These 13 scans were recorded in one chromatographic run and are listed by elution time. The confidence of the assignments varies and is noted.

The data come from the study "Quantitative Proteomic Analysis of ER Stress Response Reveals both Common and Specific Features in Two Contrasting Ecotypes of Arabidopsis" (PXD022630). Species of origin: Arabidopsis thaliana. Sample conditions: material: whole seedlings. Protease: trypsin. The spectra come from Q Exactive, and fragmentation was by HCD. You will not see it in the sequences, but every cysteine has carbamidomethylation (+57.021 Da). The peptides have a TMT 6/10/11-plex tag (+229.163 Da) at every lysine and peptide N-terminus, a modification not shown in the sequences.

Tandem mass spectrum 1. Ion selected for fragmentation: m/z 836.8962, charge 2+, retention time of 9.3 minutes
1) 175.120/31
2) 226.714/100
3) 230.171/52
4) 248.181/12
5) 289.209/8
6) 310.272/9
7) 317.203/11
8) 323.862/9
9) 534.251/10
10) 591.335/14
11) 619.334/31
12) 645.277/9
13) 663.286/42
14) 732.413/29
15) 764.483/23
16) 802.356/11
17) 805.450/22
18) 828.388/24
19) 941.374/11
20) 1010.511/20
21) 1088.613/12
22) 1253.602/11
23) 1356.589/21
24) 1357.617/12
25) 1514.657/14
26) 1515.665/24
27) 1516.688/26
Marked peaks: 175.120 y1; 534.251 y4; 663.286 y5; 941.374 y7; 1356.589 y11; 317.203 b1; 619.334 b4; 732.413 b5; 1010.511 b7; 1253.602 b9; 645.277 y5-H2O; 289.209 a1; 591.335 a4; 828.388 prec-NH3++; 230.171 whole tag
Top candidate: SSSQIYDENMNR - 90%
Order not fixed by the main ion series: S2-Q4, Y6-D7, M10-N11

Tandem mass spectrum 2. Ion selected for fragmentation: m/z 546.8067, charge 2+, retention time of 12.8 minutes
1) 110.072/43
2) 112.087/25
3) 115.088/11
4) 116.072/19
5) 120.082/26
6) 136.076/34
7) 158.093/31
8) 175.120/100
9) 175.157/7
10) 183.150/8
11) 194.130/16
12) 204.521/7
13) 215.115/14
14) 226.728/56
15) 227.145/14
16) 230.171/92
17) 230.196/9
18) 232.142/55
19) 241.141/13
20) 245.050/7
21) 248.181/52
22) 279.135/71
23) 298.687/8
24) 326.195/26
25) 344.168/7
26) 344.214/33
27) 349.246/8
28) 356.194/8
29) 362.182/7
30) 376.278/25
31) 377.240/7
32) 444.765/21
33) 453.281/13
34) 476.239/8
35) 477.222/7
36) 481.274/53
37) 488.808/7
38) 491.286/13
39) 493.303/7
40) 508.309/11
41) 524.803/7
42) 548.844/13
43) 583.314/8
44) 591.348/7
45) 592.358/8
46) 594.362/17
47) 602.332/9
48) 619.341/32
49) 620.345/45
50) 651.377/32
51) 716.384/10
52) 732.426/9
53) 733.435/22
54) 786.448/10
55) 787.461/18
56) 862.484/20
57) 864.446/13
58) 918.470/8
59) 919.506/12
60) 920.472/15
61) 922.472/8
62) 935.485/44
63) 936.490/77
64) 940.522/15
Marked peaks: 175.120 y1; 232.142 y2; 602.332 y5; 716.384 y6; 377.240 b1; 491.286 b2; 619.341 b3; 732.426 b4; 918.470 b6; 158.093 y1-NH3; 215.115 y2-NH3; 349.246 a1; 591.348 a3; 356.194 int(NQL); 112.087 imm(R-NH3); 120.082 imm(F); 230.171 whole tag
Top candidate: FNQLEGR - 95%
Order not fixed by the main ion series: none

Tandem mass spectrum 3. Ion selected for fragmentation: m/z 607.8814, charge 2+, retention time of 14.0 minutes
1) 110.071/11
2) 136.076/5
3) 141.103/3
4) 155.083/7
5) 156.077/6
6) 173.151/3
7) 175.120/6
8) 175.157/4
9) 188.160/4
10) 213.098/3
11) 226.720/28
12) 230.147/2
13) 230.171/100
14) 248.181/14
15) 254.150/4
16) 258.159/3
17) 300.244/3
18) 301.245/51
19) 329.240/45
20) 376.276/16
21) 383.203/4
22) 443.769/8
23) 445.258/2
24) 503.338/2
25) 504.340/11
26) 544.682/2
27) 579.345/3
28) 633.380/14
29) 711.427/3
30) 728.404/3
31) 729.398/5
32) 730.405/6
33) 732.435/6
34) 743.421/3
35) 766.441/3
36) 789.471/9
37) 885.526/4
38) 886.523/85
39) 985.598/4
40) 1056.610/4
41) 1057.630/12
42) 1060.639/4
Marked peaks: 376.276 y1; 504.340 y2; 633.380 y3; 789.471 y5; 886.523 y6; 443.769 y6++; 329.240 b1; 711.427 b5; 301.245 a1; 155.083 int(PG); 254.150 int(PGV); 230.171 whole tag
Top candidate: VPGVEQK - 90%
Order not fixed by the main ion series: G3-V4

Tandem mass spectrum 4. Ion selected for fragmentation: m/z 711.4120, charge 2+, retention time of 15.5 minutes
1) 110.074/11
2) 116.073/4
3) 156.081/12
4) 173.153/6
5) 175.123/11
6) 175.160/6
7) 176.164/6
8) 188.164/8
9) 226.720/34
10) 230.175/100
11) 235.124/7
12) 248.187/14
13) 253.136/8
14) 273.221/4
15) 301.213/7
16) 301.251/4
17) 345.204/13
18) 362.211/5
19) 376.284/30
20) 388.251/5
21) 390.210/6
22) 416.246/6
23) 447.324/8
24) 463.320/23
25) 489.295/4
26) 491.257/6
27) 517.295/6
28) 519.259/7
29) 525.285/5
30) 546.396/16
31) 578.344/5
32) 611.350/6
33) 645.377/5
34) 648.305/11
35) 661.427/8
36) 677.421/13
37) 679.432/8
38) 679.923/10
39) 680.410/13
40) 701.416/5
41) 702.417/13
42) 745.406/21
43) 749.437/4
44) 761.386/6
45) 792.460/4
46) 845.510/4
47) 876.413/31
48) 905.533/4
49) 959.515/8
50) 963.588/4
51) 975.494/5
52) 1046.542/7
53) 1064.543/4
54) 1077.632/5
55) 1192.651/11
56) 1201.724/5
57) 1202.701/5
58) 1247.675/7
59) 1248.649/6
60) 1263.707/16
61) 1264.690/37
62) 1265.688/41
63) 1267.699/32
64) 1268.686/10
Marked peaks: 376.284 y1; 463.320 y2; 578.344 y3; 677.421 y4; 792.460 y5; 905.533 y6; 1077.632 y8; 345.204 b1; 416.246 b2; 517.295 b3; 745.406 b5; 959.515 b7; 1046.542 b8; 388.251 a2; 489.295 a3; 702.417 prec-H2O++; 230.175 whole tag
Top candidate: DATLDVDSK - 98%
Order not fixed by the main ion series: none

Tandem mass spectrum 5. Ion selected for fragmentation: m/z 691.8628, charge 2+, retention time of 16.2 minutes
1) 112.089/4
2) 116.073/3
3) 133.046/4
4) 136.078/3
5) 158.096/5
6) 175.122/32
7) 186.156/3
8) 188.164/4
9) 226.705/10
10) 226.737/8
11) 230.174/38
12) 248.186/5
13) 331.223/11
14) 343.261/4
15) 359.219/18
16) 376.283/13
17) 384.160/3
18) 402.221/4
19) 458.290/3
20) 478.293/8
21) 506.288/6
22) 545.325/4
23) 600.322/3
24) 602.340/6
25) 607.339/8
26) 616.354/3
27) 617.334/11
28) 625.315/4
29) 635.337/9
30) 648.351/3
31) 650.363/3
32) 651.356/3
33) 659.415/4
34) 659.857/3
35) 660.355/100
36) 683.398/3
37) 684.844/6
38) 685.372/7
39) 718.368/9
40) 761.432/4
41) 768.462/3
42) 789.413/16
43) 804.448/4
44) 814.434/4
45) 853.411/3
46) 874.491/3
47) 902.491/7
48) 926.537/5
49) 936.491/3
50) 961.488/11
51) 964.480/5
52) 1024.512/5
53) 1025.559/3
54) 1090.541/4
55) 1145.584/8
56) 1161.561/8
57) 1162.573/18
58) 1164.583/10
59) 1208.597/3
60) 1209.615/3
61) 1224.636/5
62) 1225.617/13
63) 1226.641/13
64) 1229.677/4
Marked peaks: 175.122 y1; 1024.512 y9; 359.219 b1; 804.448 b6; 964.480 b7; 1208.597 b9; 158.096 y1-NH3; 402.221 y3-NH3; 331.223 a1; 936.491 a7; 112.089 imm(R-NH3); 133.046 imm(C(cam)); 230.174 whole tag; 1209.615 b9 isotope
Top candidate: EGSSTLCPFR - 85%
Order not fixed by the main ion series: G2-L6, P8-F9
Likely co-fragmented peptide: EVSASGFTK (2+, m/z 692.41): 376.283 y1; 458.290 b2; 545.325 b3; 616.354 b4; 768.462 y5; 926.537 y7

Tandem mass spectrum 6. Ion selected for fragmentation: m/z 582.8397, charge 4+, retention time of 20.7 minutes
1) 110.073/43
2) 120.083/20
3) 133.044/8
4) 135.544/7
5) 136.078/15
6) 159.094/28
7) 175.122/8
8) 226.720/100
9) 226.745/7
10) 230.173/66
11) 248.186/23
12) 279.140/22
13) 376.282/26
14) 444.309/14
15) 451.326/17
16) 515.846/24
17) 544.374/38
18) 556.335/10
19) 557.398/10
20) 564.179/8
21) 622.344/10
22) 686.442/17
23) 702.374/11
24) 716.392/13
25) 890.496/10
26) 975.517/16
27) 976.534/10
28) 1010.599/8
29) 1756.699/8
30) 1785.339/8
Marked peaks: 376.282 y1; 544.374 y3; 451.326 y4++; 515.846 y5++; 444.309 b2; 557.398 b3; 686.442 b4; 975.517 b6; 110.073 imm(H); 133.044 imm(C(cam)); 159.094 imm(W); 230.173 whole tag; 976.534 b6 isotope
Top candidate: TLIEECWHEKPAK - 99%
Order not fixed by the main ion series: T1-L2, E5-C6, W7-H8, P11-A12

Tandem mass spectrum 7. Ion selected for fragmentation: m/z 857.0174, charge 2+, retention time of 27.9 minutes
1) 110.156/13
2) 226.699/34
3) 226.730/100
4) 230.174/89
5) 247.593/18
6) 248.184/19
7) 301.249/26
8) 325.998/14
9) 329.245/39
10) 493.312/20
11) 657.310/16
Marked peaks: nothing assigned
Top candidate: unknown

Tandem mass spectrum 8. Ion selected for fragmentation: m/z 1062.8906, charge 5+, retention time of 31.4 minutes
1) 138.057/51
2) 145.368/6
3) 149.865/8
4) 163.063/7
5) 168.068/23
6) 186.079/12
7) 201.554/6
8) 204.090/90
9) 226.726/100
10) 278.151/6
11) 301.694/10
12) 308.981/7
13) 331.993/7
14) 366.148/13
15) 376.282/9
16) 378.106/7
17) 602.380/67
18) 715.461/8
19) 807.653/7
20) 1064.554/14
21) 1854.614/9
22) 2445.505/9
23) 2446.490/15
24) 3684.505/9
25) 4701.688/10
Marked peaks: nothing assigned
Top candidate: unidentified

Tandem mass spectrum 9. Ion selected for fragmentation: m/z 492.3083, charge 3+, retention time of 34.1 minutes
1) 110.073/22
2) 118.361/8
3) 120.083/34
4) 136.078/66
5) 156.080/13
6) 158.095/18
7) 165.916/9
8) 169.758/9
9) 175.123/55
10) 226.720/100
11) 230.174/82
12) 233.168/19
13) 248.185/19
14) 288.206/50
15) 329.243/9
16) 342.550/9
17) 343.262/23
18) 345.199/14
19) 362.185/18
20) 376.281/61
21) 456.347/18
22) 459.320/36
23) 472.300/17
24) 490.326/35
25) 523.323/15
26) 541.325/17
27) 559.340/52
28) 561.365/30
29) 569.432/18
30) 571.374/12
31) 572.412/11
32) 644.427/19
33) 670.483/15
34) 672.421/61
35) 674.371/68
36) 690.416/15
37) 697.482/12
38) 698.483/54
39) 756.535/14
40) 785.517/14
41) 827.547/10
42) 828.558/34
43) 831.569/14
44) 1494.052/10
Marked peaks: 376.281 y1; 490.326 y2; 561.365 y3; 690.416 y4; 343.262 b1; 472.300 b2; 559.340 b3; 672.421 b4; 785.517 b5; 541.325 b3-H2O; 644.427 a4; 230.174 whole tag
Top candidate: LESLLEANK - 99%
Order not fixed by the main ion series: none

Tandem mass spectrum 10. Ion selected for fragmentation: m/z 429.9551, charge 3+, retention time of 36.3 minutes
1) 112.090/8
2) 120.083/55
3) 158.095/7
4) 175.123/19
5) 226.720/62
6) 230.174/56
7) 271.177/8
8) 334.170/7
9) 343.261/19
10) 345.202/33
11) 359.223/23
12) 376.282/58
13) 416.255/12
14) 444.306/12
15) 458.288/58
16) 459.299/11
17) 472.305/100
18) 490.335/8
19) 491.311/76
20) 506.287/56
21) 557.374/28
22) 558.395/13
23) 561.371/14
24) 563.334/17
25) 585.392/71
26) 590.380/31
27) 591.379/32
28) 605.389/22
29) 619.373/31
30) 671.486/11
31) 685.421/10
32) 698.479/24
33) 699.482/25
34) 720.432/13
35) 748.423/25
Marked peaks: nothing assigned
Top candidate: no reliable match

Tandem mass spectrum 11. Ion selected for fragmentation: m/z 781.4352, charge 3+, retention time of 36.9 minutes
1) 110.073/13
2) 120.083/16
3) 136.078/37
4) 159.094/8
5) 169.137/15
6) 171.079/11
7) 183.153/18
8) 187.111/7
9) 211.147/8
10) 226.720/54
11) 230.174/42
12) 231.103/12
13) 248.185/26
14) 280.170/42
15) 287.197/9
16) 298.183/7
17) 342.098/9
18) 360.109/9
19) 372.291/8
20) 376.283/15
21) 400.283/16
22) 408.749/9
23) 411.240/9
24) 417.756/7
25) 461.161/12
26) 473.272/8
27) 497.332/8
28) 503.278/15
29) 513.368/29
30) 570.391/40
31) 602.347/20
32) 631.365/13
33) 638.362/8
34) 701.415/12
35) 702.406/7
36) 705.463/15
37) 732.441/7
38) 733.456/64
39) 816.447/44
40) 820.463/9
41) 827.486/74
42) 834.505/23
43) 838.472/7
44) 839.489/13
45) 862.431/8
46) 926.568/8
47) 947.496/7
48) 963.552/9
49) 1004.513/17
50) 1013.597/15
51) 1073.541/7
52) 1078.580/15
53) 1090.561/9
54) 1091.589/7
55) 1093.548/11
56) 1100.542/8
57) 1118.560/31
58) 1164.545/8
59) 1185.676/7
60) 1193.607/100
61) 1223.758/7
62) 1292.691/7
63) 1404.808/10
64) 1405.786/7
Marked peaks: nothing assigned
Top candidate: no confident match

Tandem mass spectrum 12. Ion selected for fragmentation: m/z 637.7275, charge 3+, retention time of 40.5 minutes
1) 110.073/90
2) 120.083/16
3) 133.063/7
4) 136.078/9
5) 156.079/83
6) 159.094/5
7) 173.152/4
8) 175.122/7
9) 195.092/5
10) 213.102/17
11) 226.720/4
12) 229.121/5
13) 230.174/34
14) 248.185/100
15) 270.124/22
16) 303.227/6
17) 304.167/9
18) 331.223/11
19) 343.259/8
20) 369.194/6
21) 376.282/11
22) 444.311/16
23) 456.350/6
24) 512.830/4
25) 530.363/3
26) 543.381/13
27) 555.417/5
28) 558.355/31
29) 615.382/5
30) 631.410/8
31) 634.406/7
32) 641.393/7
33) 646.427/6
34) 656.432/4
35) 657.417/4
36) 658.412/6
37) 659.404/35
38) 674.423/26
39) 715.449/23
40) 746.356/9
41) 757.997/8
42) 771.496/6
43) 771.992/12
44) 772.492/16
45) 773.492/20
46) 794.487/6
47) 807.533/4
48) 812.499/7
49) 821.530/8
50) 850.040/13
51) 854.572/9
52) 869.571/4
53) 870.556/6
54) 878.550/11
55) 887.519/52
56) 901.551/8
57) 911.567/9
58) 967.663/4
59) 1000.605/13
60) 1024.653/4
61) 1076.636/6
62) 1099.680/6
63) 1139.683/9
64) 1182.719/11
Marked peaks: 175.122 y1; 870.556 y8; 967.663 y9; 1024.653 y10; 512.830 y10++; 1182.719 y12; 887.519 b7; 812.499 b6-H2O; 230.174 whole tag
Top candidate: DTVALTGGPLISVLLGR - 50% or LTIQTTGKSM[+15.9949]K - 5%

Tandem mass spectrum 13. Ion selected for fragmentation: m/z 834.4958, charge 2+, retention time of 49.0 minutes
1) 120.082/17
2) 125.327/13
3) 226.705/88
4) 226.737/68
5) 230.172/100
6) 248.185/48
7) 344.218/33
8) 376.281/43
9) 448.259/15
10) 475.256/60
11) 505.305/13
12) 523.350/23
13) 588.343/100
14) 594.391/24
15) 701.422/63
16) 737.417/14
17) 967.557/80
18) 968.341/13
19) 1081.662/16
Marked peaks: 376.281 y1; 523.350 y2; 594.391 y3; 967.557 y6; 344.218 b1; 475.256 b2; 588.343 b3; 701.422 b4; 120.082 imm(F); 230.172 whole tag
Top candidate: NMLLPFEAFK - 99%
Order not fixed by the main ion series: P5-E7